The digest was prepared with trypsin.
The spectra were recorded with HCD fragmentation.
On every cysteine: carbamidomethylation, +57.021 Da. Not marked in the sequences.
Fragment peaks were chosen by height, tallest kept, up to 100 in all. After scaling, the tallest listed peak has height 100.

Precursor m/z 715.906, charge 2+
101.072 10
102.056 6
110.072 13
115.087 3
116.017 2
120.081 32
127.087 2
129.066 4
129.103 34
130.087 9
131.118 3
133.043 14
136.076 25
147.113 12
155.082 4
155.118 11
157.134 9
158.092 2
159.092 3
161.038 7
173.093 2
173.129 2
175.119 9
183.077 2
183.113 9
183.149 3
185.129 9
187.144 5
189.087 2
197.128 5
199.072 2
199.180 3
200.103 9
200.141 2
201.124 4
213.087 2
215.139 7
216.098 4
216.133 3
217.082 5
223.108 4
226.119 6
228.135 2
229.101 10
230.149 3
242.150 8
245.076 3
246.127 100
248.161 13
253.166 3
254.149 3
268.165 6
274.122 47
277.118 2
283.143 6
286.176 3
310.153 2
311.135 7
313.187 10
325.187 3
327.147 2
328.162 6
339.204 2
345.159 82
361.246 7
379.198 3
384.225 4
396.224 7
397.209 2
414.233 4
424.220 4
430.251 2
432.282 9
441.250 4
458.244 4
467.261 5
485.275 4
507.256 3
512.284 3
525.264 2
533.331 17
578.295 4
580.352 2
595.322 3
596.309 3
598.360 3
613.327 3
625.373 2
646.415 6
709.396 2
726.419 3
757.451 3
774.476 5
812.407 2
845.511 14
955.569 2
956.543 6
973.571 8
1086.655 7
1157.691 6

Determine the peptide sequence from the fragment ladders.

From precursor m/z 715.906 and charge 2+, the neutral mass comes to 1429.797 Da.

Series: y; read from: C-terminus; start: water plus a proton (19.018):
y1 147.113: +128.095 = K
y2 248.161: +101.048 = T
y3 361.246: +113.085 = L/I
y4 432.282: +71.036 = A
y5 533.331: +101.049 = T
y6 646.415: +113.084 = L/I
y7 774.476: +128.061 = Q
y8 845.511: +71.035 = A
y9 973.571: +128.060 = Q
y10 1086.655: +113.084 = L/I
y11 1157.691: +71.036 = A
Between the last y ion and the whole peptide (MH+): 273.11 = a gap consistent with C(+57.02) + L/I, or S + W

The b-ion series, read from the N-terminus, with a start of 1.007 (one proton):
b2 274.122: +273.115 = a gap consistent with C(+57.02) + L/I, or S + W
b3 345.159: +71.037 = A
b4 458.244: +113.085 = L/I

Result: <gap 273.115>ALQAQLTALTK, incomplete where a mass is shown. L = Leu or Ile.

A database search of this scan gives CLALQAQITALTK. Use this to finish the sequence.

- C[+57.0215]L: calculated 273.115, observed 273.115
Total: 1429.796 Da calculated, 1429.797 Da from the precursor.

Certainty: very strong, 99%
What each peak is: 246.127 a2+ | 345.159 b3+ | 274.122 b2+ | 129.103 y1-H2O+ | 533.331 y5+ | 845.511 y8+ | 133.043 a1+ | 248.161 y2+ | 147.113 y1+ | 101.072 imm. Q | 313.187 int. ALQ | 130.087 y1-NH3+ | 157.134 int. LA-CO | 200.103 int. QA | 432.282 y4+ | 185.129 int. LA | 242.150 int. LQ | 973.571 y9+ | 361.246 y3+ | 1086.655 y10+ | 215.139 int. IT | 1157.691 y11+ | 646.415 y6+ | 956.543 y9-NH3+ | 328.162 int. QAQ | 268.165 int. ITA-H2O | 197.128 int. IT-H2O | 187.144 int. IT-CO | 774.476 y7+ | 384.225 int. ALQA | 414.233 int. AQIT | 155.082 int. TA-H2O | 458.244 b4+ | 286.176 int. ITA | 757.451 y7-NH3+ | 230.149 y2-H2O+ | 173.093 int. TA | 430.251 a4+ | 327.147 b3-H2O+